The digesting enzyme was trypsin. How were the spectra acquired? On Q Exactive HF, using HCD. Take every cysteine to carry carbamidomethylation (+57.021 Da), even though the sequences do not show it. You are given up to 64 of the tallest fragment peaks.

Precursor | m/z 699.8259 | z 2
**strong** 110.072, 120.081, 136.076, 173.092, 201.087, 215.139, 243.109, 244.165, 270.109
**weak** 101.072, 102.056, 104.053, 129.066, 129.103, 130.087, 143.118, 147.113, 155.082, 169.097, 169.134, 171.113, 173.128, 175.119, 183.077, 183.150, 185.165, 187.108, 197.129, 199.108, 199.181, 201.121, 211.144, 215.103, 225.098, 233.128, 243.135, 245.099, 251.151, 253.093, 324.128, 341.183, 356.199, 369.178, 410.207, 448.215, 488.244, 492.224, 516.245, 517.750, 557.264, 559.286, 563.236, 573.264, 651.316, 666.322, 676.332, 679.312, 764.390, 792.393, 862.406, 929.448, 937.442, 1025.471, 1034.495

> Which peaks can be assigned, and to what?
y1+ = 175.119, y4+ = 448.215, y5+ = 563.236, y6+ = 676.332, y7+ = 862.406, y8+ = 1025.471, b2+ = 243.135, a1+ = 102.056, a2+ = 215.139, imm(M) = 104.053, imm(Y) = 136.076

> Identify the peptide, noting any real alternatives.
#1 ELMYWIDGSER - 0.99

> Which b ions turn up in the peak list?
b2.

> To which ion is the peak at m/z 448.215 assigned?
The peak at m/z 448.215 belongs to y4+, i.e. the last 4 residues (GSER), charge 1+.